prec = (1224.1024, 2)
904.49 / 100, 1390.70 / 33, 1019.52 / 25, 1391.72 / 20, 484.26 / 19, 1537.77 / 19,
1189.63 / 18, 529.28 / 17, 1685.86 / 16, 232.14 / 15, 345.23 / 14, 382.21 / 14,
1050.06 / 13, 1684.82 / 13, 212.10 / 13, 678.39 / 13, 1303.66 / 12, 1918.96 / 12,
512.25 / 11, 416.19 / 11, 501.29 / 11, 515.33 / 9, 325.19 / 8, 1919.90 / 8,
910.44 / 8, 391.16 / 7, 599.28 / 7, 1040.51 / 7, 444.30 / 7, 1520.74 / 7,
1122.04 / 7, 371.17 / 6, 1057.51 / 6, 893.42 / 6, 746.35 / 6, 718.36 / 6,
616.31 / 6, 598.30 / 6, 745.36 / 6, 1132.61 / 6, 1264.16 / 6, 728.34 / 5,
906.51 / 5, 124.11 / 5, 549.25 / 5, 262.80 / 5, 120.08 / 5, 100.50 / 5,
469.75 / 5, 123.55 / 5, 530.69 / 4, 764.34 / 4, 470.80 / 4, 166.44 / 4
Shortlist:
1. FGPNLSFFFSNGIDPEYAVIGR: 0.90
Modifications: none
Elemental formula: C116H163N27O32
Precursor error: -2.2 ppm
Intensity explained: 71%
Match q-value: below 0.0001
Protein: Fused isobutyryl-CoA mutase (icmF, F0RHS9)
Species: Cellulophaga lytica
Annotation: y2 = 232.14; y3 = 345.23; y4 = 444.30; y5 = 515.33; y6 = 678.39; y8 = 904.49; y9 = 1019.52; y10 = 1132.61; y11 = 1189.63; y12 = 1303.66; y13 = 1390.70; y14 = 1537.77; y15 = 1684.82; y17 = 1918.96; y20^2 = 1122.04; b4 = 416.19; b5 = 529.28; b6 = 616.31; b8 = 910.44; b9 = 1057.51; y14-NH3 = 1520.74; b5-NH3 = 512.25; b6-H2O = 598.30; b6-NH3 = 599.28; b7-H2O = 745.36; b7-NH3 = 746.35; b8-NH3 = 893.42; internal PN = 212.10; internal PNL = 325.19; internal GPNL = 382.21; Imm-F = 120.08

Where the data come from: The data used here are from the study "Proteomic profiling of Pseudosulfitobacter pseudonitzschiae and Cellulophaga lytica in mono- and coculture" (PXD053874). Organisms in this study: Cellulophaga lytica and Pseudosulfitobacter pseudonitzschiae. Recorded for this sample: material: cells from agar colonies; medium: RMAR agar (1.2% agar). Proteins were digested with trypsin. Peptides were fragmented with HCD and the spectra were recorded on Orbitrap Exploris 480.